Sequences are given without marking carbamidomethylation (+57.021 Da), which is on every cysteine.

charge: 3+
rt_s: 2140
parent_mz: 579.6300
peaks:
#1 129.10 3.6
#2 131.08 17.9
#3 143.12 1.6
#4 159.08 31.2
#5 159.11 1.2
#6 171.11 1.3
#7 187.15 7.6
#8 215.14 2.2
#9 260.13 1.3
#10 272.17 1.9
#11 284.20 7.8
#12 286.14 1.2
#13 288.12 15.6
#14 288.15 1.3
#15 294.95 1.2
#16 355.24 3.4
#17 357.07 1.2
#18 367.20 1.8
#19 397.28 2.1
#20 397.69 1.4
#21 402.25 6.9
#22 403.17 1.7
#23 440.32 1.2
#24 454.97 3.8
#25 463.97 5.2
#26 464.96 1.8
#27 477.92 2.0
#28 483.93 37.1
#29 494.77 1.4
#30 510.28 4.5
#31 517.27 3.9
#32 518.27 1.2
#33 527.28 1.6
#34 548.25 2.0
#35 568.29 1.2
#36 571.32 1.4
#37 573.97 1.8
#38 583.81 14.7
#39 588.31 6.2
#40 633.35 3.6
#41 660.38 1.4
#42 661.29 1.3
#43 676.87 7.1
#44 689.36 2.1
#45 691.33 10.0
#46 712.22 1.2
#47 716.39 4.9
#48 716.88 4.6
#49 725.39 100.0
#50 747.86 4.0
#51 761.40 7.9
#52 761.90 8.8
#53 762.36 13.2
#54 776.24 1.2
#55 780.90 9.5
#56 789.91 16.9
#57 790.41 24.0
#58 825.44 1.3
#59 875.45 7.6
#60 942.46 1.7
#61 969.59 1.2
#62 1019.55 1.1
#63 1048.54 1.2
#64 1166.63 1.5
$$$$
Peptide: SAEPSVFTKTTADGVAR - fairly high, 90%
Molecular formula: C74H121N21O27
Share of listed intensity explained: 73%
Protein match: Glutamate receptor 3 (GRIA3, P42263)
Position in protein: 708-724
Taxon: Homo sapiens
Measured neutral mass: 1735.868 Da
Peak annotations: {"a2": 131.08, "int VA-CO": 143.12, "b2": 159.08, "int VA": 171.11, "a3": 260.13, "y6-NH3^2": 286.14, "b3": 288.12, "y4": 402.25, "y14^3": 483.93, "y10^2": 510.28, "y5": 517.27, "y11^2": 583.81, "y6": 588.31, "y12^2": 633.35, "int PSVFTK": 660.38, "y13^2": 676.87, "y7": 689.36, "y14-H2O^2": 716.39, "y14-NH3^2": 716.88, "y14^2": 725.39, "y15-H2O^2": 780.90, "y15^2": 789.91, "y8": 790.41, "y16^2": 825.44, "y10": 1019.55, "b10": 1048.54, "y11": 1166.63}

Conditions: Source species: Homo sapiens. Peptides were generated by digestion with trypsin. The method of fragmentation was HCD.